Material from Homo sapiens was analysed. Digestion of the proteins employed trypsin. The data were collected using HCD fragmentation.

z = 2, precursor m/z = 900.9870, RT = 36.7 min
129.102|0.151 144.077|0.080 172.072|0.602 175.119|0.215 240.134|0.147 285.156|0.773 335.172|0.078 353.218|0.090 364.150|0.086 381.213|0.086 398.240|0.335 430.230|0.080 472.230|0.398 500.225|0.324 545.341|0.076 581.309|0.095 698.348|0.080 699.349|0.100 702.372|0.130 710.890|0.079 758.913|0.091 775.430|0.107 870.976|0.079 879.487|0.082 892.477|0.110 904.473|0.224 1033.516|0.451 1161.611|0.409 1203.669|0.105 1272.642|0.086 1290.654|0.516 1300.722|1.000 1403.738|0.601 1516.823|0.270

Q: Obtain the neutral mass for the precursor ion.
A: 1799.959 Da, found by subtracting 1.00728 from the m/z and multiplying the difference by 2.

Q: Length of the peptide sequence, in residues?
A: Residues: 14.

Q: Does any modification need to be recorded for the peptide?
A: Yes. Modification entry: carbamylation on the N-terminus.

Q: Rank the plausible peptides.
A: [Carbamyl]-QIILEKEETEELKR (secure)

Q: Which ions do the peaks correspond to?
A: 144.077 = a1 | 172.072 = b1 | 175.119 = y1 | 285.156 = b2 | 381.213 = b3-17 | 398.240 = b3 | 545.341 = y4 | 581.309 = y9^2 | 702.372 = y11^2 | 758.913 = y12^2 | 775.430 = y6 | 879.487 = b7-18 | 892.477 = prec-17^2 | 904.473 = y7 | 1033.516 = y8 | 1161.611 = y9 | 1272.642 = y10-18 | 1290.654 = y10 | 1403.738 = y11 | 1516.823 = y12

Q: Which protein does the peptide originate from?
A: X-ray repair cross-complementing protein 6 (XRCC6, P12956), residues 326 to 339.